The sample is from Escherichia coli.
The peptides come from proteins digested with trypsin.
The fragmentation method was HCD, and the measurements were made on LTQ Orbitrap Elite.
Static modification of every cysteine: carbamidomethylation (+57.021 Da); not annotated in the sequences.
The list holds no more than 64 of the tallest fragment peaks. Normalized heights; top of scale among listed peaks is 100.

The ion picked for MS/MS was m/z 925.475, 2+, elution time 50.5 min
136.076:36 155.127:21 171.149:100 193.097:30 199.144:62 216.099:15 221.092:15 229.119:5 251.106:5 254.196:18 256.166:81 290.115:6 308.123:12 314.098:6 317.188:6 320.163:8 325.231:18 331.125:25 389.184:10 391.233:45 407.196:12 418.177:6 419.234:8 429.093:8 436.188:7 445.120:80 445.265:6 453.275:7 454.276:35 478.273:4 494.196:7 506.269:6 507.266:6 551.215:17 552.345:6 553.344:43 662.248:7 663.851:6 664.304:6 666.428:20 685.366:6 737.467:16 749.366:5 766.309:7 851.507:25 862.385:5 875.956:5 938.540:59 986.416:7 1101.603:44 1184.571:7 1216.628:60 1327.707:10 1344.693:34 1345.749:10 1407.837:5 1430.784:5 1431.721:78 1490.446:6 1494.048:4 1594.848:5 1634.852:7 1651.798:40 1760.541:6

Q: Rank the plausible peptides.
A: VVGYSQDYSNAIVEAVK[Label:13C(6)15N(2)]
How sure: firm

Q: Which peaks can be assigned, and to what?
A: [(136.076, "imm. Y"), (155.127, "y1"), (171.149, "a2"), (193.097, "internal GY-CO"), (199.144, "b2"), (216.099, "internal SQ"), (221.092, "internal GY"), (229.119, "internal VE"), (254.196, "y2"), (256.166, "b3"), (290.115, "internal GYS-H2O"), (308.123, "internal GYS"), (320.163, "internal VGY"), (325.231, "y3"), (331.125, "internal SQD"), (391.233, "a4"), (419.234, "b4"), (454.276, "y4"), (553.344, "y5"), (666.428, "y6"), (737.467, "y7"), (851.507, "y8"), (938.540, "y9"), (1101.603, "y10"), (1216.628, "y11"), (1344.693, "y12"), (1431.721, "y13"), (1651.798, "y15")]

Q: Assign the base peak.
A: The identity of the m/z 171.149 peak is a2: the first 2 residues (VV), charge 1+, minus CO.

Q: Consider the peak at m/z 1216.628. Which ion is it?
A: Assignment for m/z 1216.628: y11, i.e. the last 11 residues (DYSNAIVEAVK), charge 1+.

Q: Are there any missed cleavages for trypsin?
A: None were missed.